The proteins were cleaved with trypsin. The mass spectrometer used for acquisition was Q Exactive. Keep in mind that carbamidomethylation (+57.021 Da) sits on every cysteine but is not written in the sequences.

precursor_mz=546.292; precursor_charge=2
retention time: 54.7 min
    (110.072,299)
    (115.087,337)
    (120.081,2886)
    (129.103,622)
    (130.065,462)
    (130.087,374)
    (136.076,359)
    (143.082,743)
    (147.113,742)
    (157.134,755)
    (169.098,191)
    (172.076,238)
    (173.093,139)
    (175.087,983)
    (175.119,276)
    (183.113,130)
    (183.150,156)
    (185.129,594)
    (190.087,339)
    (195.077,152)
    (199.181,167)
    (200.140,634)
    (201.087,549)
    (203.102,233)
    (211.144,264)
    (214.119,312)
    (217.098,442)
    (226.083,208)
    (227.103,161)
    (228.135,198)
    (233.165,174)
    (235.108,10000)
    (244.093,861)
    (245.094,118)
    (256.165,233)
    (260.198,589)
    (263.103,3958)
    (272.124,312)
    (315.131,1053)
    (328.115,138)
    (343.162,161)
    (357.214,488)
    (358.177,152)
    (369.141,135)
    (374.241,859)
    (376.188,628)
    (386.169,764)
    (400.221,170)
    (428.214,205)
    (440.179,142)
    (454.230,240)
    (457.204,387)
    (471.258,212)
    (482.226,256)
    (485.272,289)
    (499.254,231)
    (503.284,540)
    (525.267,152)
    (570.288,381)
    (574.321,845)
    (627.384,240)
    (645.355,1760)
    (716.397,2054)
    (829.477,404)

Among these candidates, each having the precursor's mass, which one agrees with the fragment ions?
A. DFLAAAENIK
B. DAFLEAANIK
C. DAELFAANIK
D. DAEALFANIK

A, sequence DFLAAAENIK. Number of matched b and y ions: 10 for A, 4 for B, 3 for C and 3 for D.

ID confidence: very high
Ion assignments:
147.113,y1
260.198,y2
374.241,y3
503.284,y4
574.321,y5
645.355,y6
716.397,y7
829.477,y8
263.103,b2
376.188,b3
129.103,y1-18
130.087,y1-17
357.214,y3-17
485.272,y4-18
245.094,b2-18
358.177,b3-18
235.108,a2
115.087,internal AA-28
143.082,internal AA
157.134,internal LA-28
173.093,internal AE-28
185.129,internal LA
200.140,internal NI-28
201.087,internal AE
214.119,internal AAA
226.083,internal EN-18
228.135,internal NI
244.093,internal EN
256.165,internal LAA
272.124,internal AAE
315.131,internal AEN
343.162,internal AAAE
386.169,internal AAEN
428.214,internal AENI
120.081,F immonium